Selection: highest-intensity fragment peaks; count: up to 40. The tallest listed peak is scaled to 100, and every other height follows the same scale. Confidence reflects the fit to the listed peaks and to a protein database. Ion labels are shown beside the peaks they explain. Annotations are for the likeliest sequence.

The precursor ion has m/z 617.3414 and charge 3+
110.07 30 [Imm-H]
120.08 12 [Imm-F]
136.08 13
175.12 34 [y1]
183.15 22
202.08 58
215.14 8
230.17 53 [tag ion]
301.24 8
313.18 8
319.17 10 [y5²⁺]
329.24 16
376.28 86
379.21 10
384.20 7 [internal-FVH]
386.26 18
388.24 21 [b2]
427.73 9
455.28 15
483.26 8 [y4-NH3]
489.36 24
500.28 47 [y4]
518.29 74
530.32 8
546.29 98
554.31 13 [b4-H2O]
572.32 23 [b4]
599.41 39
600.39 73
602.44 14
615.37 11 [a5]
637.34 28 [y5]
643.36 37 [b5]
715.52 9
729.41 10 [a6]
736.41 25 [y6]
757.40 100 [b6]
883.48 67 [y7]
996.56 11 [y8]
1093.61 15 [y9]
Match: [+229.1629]-GTPSANPIFVHPVER (0.99)
Modified residues: a TMT 6/10/11-plex tag on the N-terminus | Molecular formula: C81[13C]4H133N22[15N]O23 | Precursor mass error: -1.4 ppm | Matched intensity: 48% | Bonds covered: 10 of 14 | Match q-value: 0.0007 | Source protein: Aminopeptidase P family protein (EU348_03315, A0A411DIP1) | Order not fixed by the main ion series: G1-T2, P3-S4, P12-E14

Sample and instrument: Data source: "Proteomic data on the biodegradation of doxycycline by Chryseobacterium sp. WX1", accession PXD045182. The sample was prepared from Chryseobacterium sp. P567. Experimental condition: strain: WX1; material: cells; time: 24 h; medium: doxycycline degradation medium. enzyme=trypsin. MS/MS on Orbitrap Exploris 480, fragmentation by HCD.